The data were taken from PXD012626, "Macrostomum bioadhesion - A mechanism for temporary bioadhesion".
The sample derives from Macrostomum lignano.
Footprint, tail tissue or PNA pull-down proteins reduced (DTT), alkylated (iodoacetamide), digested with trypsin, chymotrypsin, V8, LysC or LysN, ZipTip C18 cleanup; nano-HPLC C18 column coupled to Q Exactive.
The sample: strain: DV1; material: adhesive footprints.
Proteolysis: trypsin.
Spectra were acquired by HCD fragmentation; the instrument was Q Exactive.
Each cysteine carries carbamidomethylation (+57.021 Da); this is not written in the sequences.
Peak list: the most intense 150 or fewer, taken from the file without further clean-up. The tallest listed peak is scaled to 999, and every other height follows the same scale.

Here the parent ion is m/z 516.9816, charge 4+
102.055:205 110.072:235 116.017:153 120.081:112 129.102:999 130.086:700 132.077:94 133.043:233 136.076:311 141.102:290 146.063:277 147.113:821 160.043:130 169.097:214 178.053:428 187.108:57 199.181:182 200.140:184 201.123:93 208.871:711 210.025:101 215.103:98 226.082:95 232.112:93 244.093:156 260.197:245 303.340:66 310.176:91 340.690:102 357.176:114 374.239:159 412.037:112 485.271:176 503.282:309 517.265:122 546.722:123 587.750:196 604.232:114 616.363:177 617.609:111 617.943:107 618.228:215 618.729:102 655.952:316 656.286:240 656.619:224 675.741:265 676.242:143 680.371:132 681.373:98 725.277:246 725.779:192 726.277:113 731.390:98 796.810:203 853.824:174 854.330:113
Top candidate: VDEREDRCNCDLENIK
ID confidence: firm
Could also be: n/a
Precursor mass error: -1.3 ppm
Cleavages seen: 9 of 15
Residues whose order the peaks leave open: E3-N9
Peak annotations: imm(E) 102.055, y1-H2O 129.102, y1-NH3 130.086, imm(C(cam)) 133.043, y1 147.113, a2 187.108, b2 215.103, y2 260.197, int(LEN) 357.176, y3 374.239, y4-H2O 485.271, y4 503.282, b9++ 587.750, y5 616.363, y14+++ 617.609, y14+++ M+1 617.943, y15+++ 655.952, y15+++ M+1 656.286, y15+++ M+2 656.619, b11++ 725.277, b11++ M+1 725.779, b11++ M+2 726.277, y6 731.390